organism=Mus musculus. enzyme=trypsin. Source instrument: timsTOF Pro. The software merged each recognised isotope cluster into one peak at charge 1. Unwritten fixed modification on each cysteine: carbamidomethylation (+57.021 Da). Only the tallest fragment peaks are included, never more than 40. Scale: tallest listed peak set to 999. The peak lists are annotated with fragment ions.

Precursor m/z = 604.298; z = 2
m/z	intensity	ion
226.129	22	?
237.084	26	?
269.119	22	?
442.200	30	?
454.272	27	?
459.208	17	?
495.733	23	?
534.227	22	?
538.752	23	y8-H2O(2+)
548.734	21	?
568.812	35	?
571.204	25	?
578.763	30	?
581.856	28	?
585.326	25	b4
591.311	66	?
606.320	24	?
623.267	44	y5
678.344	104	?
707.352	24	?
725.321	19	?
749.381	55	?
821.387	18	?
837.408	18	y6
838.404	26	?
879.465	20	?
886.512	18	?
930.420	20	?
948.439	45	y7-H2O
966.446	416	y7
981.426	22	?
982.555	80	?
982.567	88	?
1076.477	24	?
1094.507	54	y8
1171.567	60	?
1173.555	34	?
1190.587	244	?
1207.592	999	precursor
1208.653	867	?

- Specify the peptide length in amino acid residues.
  Residue count: 9.

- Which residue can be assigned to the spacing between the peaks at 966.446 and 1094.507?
  Gap 128.061: glutamine (Q), residue mass 128.059.

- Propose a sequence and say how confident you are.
  LQEK(hib)MESEK, 0.90

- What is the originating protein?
  Guanylate-binding protein 3 (Gbp3, Q61107), residues 524 to 532.

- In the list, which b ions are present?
  b4.

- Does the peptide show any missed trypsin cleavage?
  No site was missed.